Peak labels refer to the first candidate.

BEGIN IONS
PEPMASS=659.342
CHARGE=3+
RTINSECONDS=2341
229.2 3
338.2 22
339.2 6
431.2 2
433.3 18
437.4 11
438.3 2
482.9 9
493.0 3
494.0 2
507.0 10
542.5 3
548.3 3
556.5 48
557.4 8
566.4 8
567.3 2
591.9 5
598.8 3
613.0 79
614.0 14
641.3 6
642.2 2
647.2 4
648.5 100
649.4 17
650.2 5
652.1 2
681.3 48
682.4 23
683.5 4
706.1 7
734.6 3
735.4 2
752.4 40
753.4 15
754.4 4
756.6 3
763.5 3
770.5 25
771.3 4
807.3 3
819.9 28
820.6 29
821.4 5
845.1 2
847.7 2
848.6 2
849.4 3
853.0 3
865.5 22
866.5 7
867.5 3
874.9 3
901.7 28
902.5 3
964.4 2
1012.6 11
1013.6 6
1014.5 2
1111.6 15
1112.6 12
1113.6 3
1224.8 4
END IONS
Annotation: 229.2 -> b2 | 338.2 -> y2 | 433.3 -> y7 2+ | 437.4 -> y3 | 438.3 -> y3 M+1 | 482.9 -> y8 2+ | 507.0 -> b9 2+ | 548.3 -> y4-H2O | 556.5 -> b10 2+ | 566.4 -> y4 | 567.3 -> y4 M+1 | 613.0 -> b11 2+ | 648.5 -> b12 2+ | 681.3 -> y5 | 682.4 -> y5 M+1 | 706.1 -> b13 2+ | 752.4 -> y6 | 753.4 -> y6 M+1 | 770.5 -> b14 2+ | 819.9 -> b15 2+ | 849.4 -> b8 | 865.5 -> y7 | 866.5 -> y7 M+1 | 901.7 -> b16 2+ | 964.4 -> y8 | 1012.6 -> b9 | 1013.6 -> b9 M+1 | 1111.6 -> b10 | 1112.6 -> b10 M+1 | 1224.8 -> b11
Candidate: DIALAHDLYVIADEVYR (high)
Modified residues: none
Calculated monoisotopic mass: 1975.0051 Da
Intensity explained: 79%
Observed mass: 1975.004 Da

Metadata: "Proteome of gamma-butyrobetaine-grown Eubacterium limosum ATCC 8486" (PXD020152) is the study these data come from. The sample was prepared from Eubacterium limosum. Cleaved with trypsin. The experiment used Orbitrap Fusion as its mass spectrometer. Low-resolution MS/MS; allow 0.5 m/z on fragment masses.